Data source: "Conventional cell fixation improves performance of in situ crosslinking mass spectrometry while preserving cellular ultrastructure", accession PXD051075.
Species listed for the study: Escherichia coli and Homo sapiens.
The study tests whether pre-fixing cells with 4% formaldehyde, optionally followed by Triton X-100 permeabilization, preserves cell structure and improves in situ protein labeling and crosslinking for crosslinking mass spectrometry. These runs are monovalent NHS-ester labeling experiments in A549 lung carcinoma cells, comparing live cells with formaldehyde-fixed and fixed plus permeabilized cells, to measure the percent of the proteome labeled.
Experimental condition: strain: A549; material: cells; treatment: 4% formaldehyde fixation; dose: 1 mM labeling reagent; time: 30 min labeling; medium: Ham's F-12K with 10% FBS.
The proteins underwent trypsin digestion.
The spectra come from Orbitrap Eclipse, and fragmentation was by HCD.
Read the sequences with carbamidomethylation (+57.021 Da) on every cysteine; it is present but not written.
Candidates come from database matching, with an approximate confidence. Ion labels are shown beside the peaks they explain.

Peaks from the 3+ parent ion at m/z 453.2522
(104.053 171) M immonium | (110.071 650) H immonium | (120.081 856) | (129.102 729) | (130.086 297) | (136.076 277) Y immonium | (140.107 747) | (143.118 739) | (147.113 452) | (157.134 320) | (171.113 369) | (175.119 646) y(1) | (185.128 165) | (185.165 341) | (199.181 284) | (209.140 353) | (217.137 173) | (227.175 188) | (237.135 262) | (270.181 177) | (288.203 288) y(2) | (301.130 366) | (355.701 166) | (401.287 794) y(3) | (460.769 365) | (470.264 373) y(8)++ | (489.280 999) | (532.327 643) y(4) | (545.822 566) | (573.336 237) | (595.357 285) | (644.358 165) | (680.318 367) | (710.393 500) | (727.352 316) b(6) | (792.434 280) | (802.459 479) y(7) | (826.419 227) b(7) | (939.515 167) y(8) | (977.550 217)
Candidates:
#1 AK[Propionyl]YHGNVMLLR, strong, 90%
Mods: propionylation on K2; Error: +0.8 ppm; Intensity explained: 31%; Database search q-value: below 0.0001; Protein: Fatty acid synthase (FASN, P49327); Organism: Homo sapiens; Neutral mass: 1356.735 Da; Residues the ladder does not order: A1-Y3, G5-N6